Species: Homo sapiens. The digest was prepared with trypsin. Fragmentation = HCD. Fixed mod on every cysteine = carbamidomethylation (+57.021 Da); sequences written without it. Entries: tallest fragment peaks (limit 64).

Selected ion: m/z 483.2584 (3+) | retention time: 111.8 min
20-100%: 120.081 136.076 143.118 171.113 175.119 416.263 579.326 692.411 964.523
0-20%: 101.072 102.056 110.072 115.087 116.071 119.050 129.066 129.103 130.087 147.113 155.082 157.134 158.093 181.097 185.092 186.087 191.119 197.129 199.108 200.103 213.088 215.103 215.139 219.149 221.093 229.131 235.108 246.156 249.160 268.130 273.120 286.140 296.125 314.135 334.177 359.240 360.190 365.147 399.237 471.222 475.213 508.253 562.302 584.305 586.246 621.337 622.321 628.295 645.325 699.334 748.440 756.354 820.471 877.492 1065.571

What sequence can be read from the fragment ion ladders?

Converting the precursor at m/z 483.2584 (3+) to neutral mass gives 1446.753 Da.

y series, C-terminal residue first, counted from water plus a proton (19.018):
y1 175.119: +156.101 = R
y2 246.156: +71.037 = A
y3 359.240: +113.084 = L/I
y4 416.263: +57.023 = G
y5 579.326: +163.063 = Y
y6 692.411: +113.085 = L/I
y7 820.471: +128.060 = Q
y8 877.492: +57.021 = G
y9 964.523: +87.031 = S
y10 1065.571: +101.048 = T
Difference between MH+ and the last y ion: 382.19 = an open gap

b series read N-terminus first; origin at a proton (1.007):
b2 171.113: +170.106 = possibly A + V, or G + L/I (order not shown)
b3 286.140: +115.027 = D
b(n) 628.295: +342.155 = an open gap
b(n) 756.354: +128.059 = Q

Between the cleavages of b 286.140 and y 1065.571, by the precursor mass: 97.06 = P

Sequence with mass gaps: (170.106 Da)DPTSGQLYGLAR. I and L are not distinguished.

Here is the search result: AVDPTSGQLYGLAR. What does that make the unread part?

170.106 = AV (calculated 170.106)
The peptide's calculated mass is 1446.747 Da.

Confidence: 99%
Peak assignments: 101.072 is immonium Q, 136.076 is immonium Y, 143.118 is a2, 158.093 is y1-NH3, 171.113 is b2, 175.119 is y1, 181.097 is PT-H2O internal, 185.092 is DP-CO internal, 186.087 is GQ internal, 199.108 is PT internal, 213.088 is DP internal, 215.103 is VD internal, 221.093 is YG internal, 229.131 is y2-NH3, 246.156 is y2, 268.130 is b3-H2O, 273.120 is SGQ internal, 286.140 is b3, 296.125 is DPT-H2O internal, 314.135 is DPT internal, 334.177 is LYG internal, 359.240 is y3, 399.237 is y4-NH3, 416.263 is y4, 471.222 is PTSGQ internal, 562.302 is y5-NH3, 579.326 is y5, 584.305 is PTSGQL internal, 628.295 is b7, 692.411 is y6, 756.354 is b8, 820.471 is y7, 877.492 is y8, 964.523 is y9, 1065.571 is y10